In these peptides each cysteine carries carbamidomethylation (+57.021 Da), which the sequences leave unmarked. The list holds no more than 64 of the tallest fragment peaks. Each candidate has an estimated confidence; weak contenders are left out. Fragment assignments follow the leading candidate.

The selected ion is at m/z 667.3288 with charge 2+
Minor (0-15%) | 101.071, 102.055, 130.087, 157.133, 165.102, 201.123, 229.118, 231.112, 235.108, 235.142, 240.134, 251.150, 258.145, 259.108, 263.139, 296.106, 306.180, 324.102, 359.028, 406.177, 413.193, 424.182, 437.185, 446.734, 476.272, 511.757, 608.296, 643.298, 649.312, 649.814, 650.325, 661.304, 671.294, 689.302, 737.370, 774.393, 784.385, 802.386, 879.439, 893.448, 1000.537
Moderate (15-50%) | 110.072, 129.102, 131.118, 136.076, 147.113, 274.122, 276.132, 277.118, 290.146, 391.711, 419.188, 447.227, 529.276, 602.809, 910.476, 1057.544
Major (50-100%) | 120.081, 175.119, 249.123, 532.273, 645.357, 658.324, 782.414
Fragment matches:
| m/z | ion |
|---|---|
| 101.071 | imm(Q) |
| 102.055 | a1 |
| 110.072 | imm(H) |
| 120.081 | imm(F) |
| 175.119 | y1 |
| 249.123 | a2 |
| 251.150 | int HL |
| 259.108 | b2-H2O |
| 276.132 | int FQ |
| 277.118 | b2 |
| 290.146 | y2 |
| 391.711 | y6²⁺ |
| 406.177 | b3-H2O |
| 413.193 | int FQH |
| 419.188 | y3 |
| 424.182 | b3 |
| 446.734 | y7-H2O²⁺ |
| 447.227 | y7-NH3²⁺ |
| 529.276 | y8²⁺ |
| 532.273 | y4 |
| 602.809 | y9²⁺ |
| 645.357 | y5 |
| 658.324 | precursor-H2O²⁺ |
| 671.294 | b5-H2O |
| 689.302 | b5 |
| 774.393 | a6 |
| 782.414 | y6 |
| 784.385 | b6-H2O |
| 802.386 | b6 |
| 893.448 | y7-NH3 |
| 910.476 | y7 |
| 1057.544 | y8 |
Best match: EFFQHLIEDR
Confidence in the match: 99%
Chemical formula: C61H88N16O18
Monoisotopic mass: 1332.6463 Da
Precursor mass error: -2.4 ppm
Matched intensity: 74%
Cleavages seen: 9 of 9
Taxon: Homo sapiens
Neutral mass: 1332.643 Da

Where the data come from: Species: Homo sapiens. Experimental condition: run type: fraction series; strain: Hep3B; material: cells; health: hepatocellular carcinoma; method: Q Exactive, data-dependent LC-MS/MS; fraction: fraction 5. Fragmentation = HCD.